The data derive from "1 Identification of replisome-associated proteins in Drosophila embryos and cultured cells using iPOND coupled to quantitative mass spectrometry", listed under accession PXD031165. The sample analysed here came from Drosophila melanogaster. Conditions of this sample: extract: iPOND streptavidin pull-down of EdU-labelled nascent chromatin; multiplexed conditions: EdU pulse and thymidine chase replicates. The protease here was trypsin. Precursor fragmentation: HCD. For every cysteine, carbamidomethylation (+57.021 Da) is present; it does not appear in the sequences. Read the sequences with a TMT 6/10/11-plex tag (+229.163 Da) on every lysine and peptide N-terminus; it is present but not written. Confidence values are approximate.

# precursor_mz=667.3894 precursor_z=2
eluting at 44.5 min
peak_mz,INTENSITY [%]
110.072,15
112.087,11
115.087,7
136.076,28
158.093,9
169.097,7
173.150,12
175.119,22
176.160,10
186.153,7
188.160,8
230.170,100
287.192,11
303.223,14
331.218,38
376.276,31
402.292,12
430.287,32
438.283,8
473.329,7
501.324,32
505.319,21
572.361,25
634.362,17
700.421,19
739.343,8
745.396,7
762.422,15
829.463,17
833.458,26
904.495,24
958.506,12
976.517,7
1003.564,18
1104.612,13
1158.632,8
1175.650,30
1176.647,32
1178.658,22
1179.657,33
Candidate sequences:
* TVAAQEEK	firm, 99%
Formula: C52[13C]8H102N12[15N]2O19
Monoisotopic mass: 1332.7655 Da
Bonds covered: 7 of 7
Measured neutral mass: 1332.764 Da
Explained peaks:
230.170	cleaved tag
303.223	a1
331.218	b1
376.276	y1
402.292	a2
430.287	b2
473.329	a3
501.324	b3
505.319	y2
572.361	b4
634.362	y3
700.421	b5
745.396	y4-NH3
762.422	y4
829.463	b6
833.458	y5
904.495	y6
958.506	b7
1003.564	y7